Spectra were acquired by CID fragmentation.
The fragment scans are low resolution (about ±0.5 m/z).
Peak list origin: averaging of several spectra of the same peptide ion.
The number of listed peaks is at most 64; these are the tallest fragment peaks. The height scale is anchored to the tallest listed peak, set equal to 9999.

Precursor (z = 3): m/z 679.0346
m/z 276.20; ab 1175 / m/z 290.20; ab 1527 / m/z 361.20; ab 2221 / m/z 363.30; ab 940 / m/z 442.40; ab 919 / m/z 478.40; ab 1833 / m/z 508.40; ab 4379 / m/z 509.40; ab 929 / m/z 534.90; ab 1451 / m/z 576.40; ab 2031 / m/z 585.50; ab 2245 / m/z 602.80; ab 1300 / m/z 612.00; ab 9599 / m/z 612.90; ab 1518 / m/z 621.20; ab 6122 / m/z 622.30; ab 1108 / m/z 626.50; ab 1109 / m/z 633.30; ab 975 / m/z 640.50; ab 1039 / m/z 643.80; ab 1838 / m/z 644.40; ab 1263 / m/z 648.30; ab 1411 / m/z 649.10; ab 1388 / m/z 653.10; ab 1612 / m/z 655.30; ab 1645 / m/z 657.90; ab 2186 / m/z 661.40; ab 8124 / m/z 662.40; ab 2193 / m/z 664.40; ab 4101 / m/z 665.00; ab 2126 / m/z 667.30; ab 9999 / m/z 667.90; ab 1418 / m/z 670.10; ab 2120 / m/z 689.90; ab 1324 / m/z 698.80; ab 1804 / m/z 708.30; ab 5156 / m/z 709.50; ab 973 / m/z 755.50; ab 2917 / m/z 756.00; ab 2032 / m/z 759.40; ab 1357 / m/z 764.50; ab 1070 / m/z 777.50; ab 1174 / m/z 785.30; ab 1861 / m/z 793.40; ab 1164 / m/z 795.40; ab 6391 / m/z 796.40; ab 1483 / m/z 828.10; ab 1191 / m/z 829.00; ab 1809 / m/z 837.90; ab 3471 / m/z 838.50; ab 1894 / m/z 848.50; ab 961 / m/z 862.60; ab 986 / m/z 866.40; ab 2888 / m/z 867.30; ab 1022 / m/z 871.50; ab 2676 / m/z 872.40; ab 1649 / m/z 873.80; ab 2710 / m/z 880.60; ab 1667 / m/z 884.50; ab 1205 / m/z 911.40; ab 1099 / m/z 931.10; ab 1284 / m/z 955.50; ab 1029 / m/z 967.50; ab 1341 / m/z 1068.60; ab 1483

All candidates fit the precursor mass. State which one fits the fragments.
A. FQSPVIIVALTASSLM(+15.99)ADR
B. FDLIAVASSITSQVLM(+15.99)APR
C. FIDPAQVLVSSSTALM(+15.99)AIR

FQSPVIIVALTASSLM(+15.99)ADR, choice A.

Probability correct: 99%
Annotated peaks: 290.20 is y2, 361.20 is y3, 508.40 is y4, 621.20 is y5, 708.30 is y6, 795.40 is y7, 866.40 is y8, 967.50 is y9, 880.60 is y17++, 276.20 is b2, 884.50 is b8, 955.50 is b9, 478.40 is b9++, 1068.60 is b10, 534.90 is b10++, 585.50 is b11++, 664.40 is b13++, 764.50 is b15++, 837.90 is b16++, 931.10 is b18++, 612.00 is b12-H2O++, 644.40 is a6, 576.40 is y11++ or b11-H2O++, 655.30 is b6-NH3 or b13-H2O++, 509.40 is y4 isotope, 622.30 is y5 isotope, 796.40 is y7 isotope, 867.30 is y8 isotope